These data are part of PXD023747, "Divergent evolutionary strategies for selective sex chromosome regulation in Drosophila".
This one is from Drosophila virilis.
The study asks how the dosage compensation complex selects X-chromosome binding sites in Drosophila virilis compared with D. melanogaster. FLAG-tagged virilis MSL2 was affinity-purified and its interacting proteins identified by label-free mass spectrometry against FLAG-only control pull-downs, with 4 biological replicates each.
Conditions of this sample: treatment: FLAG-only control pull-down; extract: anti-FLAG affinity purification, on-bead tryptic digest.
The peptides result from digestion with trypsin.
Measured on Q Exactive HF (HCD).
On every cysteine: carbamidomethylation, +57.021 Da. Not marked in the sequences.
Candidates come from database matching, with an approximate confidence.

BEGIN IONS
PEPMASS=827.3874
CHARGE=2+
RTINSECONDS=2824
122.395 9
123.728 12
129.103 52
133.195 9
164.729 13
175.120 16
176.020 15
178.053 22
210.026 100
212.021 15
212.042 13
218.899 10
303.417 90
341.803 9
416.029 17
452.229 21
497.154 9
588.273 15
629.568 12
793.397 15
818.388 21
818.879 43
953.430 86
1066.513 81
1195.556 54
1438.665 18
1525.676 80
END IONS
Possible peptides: {"KSNEELCNNLNYR": 0.99}
Chemical formula: C67H108N22O25S; Theoretical neutral mass: 1652.7577 Da; Precursor error: +1.6 ppm; Share of listed intensity explained: 49%; Bond coverage: 7 of 12; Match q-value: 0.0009; From protein: Exosome complex exonuclease RRP44 (Dvir\GJ23805, B4LXN5); Location: 816-828; Organism: Drosophila virilis; Observed mass: 1652.760 Da
Explained peaks:
- y1, 175.120
- y3, 452.229
- y6, 793.397
- precursor-18^2, 818.388
- precursor-17^2, 818.879
- y7, 953.430
- y8, 1066.513
- y9, 1195.556
- y12, 1525.676